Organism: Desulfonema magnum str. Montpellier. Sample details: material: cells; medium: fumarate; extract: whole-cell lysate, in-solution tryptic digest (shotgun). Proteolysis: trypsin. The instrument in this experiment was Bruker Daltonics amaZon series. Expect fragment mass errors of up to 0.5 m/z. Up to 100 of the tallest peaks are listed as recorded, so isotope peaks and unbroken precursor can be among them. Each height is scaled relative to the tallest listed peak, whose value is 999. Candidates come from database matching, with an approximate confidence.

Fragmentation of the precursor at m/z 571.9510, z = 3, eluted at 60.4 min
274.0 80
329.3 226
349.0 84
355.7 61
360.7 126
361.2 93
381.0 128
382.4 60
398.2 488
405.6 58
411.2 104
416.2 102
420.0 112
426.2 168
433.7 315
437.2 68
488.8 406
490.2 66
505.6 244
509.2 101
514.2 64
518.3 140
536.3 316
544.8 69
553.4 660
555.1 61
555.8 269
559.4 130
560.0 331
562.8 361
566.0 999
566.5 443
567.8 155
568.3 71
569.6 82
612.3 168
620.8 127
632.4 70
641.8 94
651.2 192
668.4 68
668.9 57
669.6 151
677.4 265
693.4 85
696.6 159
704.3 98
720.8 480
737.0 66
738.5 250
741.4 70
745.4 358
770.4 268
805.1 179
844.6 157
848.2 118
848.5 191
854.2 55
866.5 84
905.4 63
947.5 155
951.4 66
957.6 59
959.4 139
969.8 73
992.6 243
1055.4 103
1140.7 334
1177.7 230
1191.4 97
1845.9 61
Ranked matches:
1) VHSIDSVQGSDDLSVR [high]
Mods: none | Formula: C70H116N22O28 | Error: -1.0 ppm | Explained intensity: 33% | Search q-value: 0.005 | Source protein: 4Fe-4S dicluster domain-containing protein (dnm_090980, A0A975BWC6) | Species: Desulfonema magnum | Measured neutral mass: 1712.831 Da
Interpreted peaks: [(274.0, "y2"), (361.2, "y3"), (433.7, "b8++"), (437.2, "b4"), (488.8, "y9++"), (505.6, "b10++"), (566.0, "prec-H2O+++"), (620.8, "b12++"), (668.4, "b13-H2O++"), (677.4, "b13++"), (704.3, "y6"), (720.8, "b14++"), (738.5, "b7"), (770.4, "b15++"), (848.5, "y8"), (866.5, "b8"), (905.4, "b9-H2O"), (959.4, "y9-NH3")]